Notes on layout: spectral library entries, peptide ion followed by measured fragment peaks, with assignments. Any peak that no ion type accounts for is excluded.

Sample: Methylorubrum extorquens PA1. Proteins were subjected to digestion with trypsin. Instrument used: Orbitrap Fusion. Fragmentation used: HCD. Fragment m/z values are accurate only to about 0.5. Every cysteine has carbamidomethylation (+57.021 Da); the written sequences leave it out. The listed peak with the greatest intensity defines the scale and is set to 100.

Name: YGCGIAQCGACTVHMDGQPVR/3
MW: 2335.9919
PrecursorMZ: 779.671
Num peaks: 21
175.15 7 y1
221.05 10 b2
371.21 15 y3
381.13 10 b3
470.50 15 y8^2+
523.23 30 a5
556.39 23 y5
557.44 10 y5 M+1
650.38 10 y11^2+ or b12^2+
671.31 9 y6
706.61 16 y19^3+
714.58 28 y13^2+
794.51 33 y14^2+
802.44 14 y7
803.28 6 y7 M+1
858.59 9 y15^2+
894.19 100 y16^2+
939.51 23 y8
940.52 10 y8 M+1
979.33 25 y18^2+
1038.56 10 y9
Certainty: 0.99

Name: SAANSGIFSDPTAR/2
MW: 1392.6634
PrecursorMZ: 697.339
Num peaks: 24
131.12 15 a2
159.09 24 b2
202.11 15 a3
230.11 14 b3
326.18 5 b4-H2O
344.15 8 b4
414.27 10 b5-NH3
426.25 9 y4-H2O
431.22 6 b5
444.24 81 y4
445.12 12 y4 M+1
470.24 8 b6-H2O
559.32 10 y5
584.36 7 b7-NH3
601.44 9 b7
646.46 25 y6
647.32 8 y6 M+1
793.46 100 y7
794.55 31 y7 M+1
906.46 16 y8
963.53 42 y9
964.64 16 y9 M+1
1050.55 19 y10
1164.69 8 y11
Certainty: 0.99

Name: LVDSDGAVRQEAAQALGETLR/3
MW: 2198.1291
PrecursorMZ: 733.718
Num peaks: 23
175.12 8 y1
185.21 49 a2
213.07 28 b2
328.16 8 b3
457.29 3 b9^2+
518.43 7 y4
575.23 17 y5
576.23 5 y5 M+1
621.28 8 b12^2+
688.45 23 y6
689.46 4 y6 M+1
722.06 13 y13^2+
759.54 12 y7
771.64 11 y14^2+
835.64 41 y16^2+
887.42 7 y8
893.19 8 y17^2+
936.77 37 y18^2+
958.60 5 y9
985.38 9 y19-H2O^2+ or y19-NH3^2+
994.39 100 y19^2+
1043.47 9 y20^2+
1241.78 4 b12
Certainty: 0.99

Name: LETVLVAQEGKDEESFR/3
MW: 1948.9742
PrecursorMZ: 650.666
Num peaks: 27
215.05 52 a2
243.11 41 b2
344.02 18 b3
409.29 12 y3
425.21 14 b4-H2O
484.44 7 y8^2+
538.31 10 y4
612.63 18 y10^2+
644.93 23 precursor-H2O^3+
648.54 53 y11^2+
667.37 10 y5
698.06 71 y12^2+
754.70 87 y13^2+
782.41 9 y6
783.38 6 y6 M+1
795.09 6 y14-H2O^2+
804.22 30 y14^2+
854.73 100 y15^2+
910.40 23 y7
911.33 13 y7 M+1
919.26 24 y16^2+
967.43 20 y8
968.50 12 y8 M+1
1096.51 10 y9
1224.62 5 y10
1295.67 19 y11
1296.62 18 y11 M+1
Certainty: 0.99

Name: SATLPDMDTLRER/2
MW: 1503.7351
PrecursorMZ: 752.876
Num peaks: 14
175.10 20 y1
242.06 50 b3-H2O
260.11 76 b3
355.20 44 b4-H2O
373.20 39 b4
460.70 80 y7^2+ or y3
566.93 34 y9^2+
674.50 34 y5
709.60 44 y12^2+
744.19 100 precursor-H2O^2+
789.54 22 y6
920.59 26 y7
1132.66 65 y9
1133.55 35 y9 M+1
Certainty: 0.99